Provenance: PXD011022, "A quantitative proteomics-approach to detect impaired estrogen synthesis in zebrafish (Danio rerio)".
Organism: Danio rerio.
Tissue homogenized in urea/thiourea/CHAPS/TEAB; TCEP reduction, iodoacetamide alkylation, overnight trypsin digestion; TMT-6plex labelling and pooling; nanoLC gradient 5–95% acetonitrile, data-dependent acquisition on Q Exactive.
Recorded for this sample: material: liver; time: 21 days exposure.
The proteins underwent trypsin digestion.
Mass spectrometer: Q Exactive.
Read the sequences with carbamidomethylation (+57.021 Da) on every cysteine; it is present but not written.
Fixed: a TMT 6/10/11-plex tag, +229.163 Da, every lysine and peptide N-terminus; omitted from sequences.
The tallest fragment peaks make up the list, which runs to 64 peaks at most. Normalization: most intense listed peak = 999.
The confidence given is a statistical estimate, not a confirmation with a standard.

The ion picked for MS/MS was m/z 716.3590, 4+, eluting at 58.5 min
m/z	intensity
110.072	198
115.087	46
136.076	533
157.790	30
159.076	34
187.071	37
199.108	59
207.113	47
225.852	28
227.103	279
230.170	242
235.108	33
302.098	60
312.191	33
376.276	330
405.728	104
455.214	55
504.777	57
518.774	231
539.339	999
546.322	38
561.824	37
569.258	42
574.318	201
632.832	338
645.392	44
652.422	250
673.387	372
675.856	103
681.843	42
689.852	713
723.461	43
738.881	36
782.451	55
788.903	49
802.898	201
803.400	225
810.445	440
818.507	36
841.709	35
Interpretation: GTWVHPEIDNPEYAADDAIYK (very strong)
Elemental formula: C125[13C]8H194N28[15N]2O40; Monoisotopic mass: 2861.4278 Da; Intensity explained: 92%; Cleavages seen: 11 of 20; Protein match: Calreticulin (calr3a, Q6PE26); Observed mass: 2861.407 Da; Residues whose order the peaks leave open: G1-W3, P6-E7, I8-D9, P11-E12, Y13-D17
Peak annotations: 110.072 is immonium H, 136.076 is immonium Y, 159.076 is int. AD-CO, 187.071 is int. AD, 199.108 is int. PE-CO, 207.113 is int. YA-CO, 227.103 is int. PE, 230.170 is whole tag, 235.108 is int. YA, 302.098 is int. ADD, 376.276 is y1+, 405.728 is b5++, 455.214 is int. PEID, 518.774 is b7++, 539.339 is y2+, 546.322 is a3+, 569.258 is int. PEIDN, 574.318 is b3+, 632.832 is b9++, 645.392 is a4+, 652.422 is y3+, 673.387 is b4+, 689.852 is b10++, 723.461 is y4+, 782.451 is a5+, 802.898 is b12++, 803.400 is b12++ 13C, 810.445 is b5+